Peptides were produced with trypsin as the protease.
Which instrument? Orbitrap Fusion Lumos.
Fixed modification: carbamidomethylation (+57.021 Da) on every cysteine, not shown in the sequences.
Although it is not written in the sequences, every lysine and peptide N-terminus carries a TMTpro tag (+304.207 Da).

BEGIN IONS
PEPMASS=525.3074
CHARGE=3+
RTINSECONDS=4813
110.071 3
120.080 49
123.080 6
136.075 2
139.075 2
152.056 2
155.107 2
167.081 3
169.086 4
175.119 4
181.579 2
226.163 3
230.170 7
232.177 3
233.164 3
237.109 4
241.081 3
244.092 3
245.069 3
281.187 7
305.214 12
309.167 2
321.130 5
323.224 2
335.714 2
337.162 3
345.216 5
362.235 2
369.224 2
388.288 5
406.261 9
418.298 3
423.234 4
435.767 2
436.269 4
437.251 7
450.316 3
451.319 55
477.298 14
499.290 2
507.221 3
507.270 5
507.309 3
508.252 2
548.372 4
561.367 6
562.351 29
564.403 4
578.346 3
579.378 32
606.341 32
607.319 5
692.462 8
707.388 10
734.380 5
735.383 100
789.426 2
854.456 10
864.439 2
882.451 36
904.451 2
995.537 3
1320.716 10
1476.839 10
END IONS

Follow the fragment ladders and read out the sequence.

Given a precursor m/z of 525.3074 and a charge of 3+, the neutral mass equals 1572.900 Da.

Starting from water plus a proton (19.018), the y series reads from the C-terminus:
y1 451.319: +432.301 = K(+304.21)
y2 579.378: +128.059 = Q
y3 692.462: +113.084 = L/I
MH+ - last y ion: 881.45 = a stretch of undetermined residues

We read the b series from the N-terminus, starting from a proton (1.007):
b1 406.261: +405.254 = T with the terminal +304.21
b2 477.298: +71.037 = A
b3 606.341: +129.043 = E
b4 735.383: +129.042 = E
b5 882.451: +147.068 = F
b6 995.537: +113.086 = L/I
The whole peptide (MH+ - H2O) lies 560.36 above the last b ion, matching tentatively K(+304.21) + Q, order unknown

Matched peptide: TAEEFLQK. Calculated mass: 1572.901 Da. The mass differences alone cannot distinguish L from I.

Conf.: almost certain
Explained peaks:
m/z 120.08: Imm-F
m/z 226.16: y1++
m/z 305.21: cleaved tag
m/z 406.26: b1
m/z 451.32: y1
m/z 477.30: b2
m/z 561.37: y2-H2O
m/z 562.35: y2-NH3
m/z 578.35: a3
m/z 579.38: y2
m/z 606.34: b3
m/z 692.46: y3
m/z 707.39: a4
m/z 735.38: b4
m/z 854.46: a5
m/z 864.44: b5-H2O
m/z 882.45: b5
m/z 995.54: b6